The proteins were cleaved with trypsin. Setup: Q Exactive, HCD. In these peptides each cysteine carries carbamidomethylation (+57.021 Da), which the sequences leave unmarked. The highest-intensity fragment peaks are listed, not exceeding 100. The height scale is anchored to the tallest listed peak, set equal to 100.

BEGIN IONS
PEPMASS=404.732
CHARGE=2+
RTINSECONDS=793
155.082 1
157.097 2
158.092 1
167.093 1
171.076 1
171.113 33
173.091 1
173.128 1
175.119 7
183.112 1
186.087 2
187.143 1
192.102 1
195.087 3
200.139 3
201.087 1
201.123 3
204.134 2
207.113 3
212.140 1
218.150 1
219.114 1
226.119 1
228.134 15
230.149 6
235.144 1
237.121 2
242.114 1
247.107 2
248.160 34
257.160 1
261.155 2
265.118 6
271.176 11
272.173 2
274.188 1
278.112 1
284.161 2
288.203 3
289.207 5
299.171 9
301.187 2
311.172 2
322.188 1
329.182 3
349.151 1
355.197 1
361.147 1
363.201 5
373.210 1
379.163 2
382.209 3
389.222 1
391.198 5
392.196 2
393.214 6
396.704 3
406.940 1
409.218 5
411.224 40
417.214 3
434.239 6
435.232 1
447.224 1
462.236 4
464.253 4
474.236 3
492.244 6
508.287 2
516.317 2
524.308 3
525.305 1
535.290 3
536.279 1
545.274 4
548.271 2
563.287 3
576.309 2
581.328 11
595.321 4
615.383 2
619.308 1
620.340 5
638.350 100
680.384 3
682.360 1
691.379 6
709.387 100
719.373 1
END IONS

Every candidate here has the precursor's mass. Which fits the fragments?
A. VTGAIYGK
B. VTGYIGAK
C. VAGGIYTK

Result: C, VAGGIYTK. Matched b and y ions stand at 5 for A, 4 for B and 9 for C.

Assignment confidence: 99%
Interpreted peaks: b2+ (171.113) | AGG internal (186.087) | a3+ (200.139) | b3+ (228.134) | y2-H2O+ (230.149) | YT-CO internal (237.121) | YT-H2O internal (247.107) | y2+ (248.160) | YT internal (265.118) | AGGI internal (299.171) | y7++ (355.197) | GGIY internal (391.198) | y3-H2O+ (393.214) | y3+ (411.224) | y4+ (524.308) | y5+ (581.328) | y6-H2O+ (620.340) | y6+ (638.350) | y7-H2O+ (691.379) | y7+ (709.387)